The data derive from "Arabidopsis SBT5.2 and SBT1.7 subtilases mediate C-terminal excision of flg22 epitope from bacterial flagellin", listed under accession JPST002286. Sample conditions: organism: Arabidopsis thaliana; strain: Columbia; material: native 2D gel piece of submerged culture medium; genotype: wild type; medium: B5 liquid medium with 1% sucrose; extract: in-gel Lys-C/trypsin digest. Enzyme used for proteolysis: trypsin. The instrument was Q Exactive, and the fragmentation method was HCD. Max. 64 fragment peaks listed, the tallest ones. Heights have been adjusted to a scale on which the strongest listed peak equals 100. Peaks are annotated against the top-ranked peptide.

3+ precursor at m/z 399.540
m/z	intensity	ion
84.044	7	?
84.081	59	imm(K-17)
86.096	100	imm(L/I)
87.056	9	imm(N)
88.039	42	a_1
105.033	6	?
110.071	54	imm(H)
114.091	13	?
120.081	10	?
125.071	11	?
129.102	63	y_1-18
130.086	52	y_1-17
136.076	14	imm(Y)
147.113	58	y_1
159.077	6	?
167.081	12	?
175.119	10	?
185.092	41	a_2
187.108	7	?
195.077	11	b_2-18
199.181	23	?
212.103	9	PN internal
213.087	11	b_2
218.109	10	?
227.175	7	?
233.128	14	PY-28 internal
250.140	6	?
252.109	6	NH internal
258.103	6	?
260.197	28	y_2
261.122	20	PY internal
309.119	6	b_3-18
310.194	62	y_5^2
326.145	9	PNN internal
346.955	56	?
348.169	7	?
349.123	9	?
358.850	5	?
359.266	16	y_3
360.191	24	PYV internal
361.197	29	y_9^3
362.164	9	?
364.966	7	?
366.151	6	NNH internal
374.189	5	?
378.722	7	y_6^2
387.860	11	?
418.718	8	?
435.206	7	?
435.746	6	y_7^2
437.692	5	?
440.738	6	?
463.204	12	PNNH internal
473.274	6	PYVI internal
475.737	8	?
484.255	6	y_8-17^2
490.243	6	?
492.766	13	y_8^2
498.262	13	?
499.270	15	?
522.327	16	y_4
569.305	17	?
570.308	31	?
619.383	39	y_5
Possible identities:
* DPNNHPYVIK 99%
Elemental formula: C54H81N15O16
Calculated monoisotopic mass: 1195.5986 Da
Bond coverage: 9 of 9
Observed mass: 1195.598 Da
Order taken from the database: none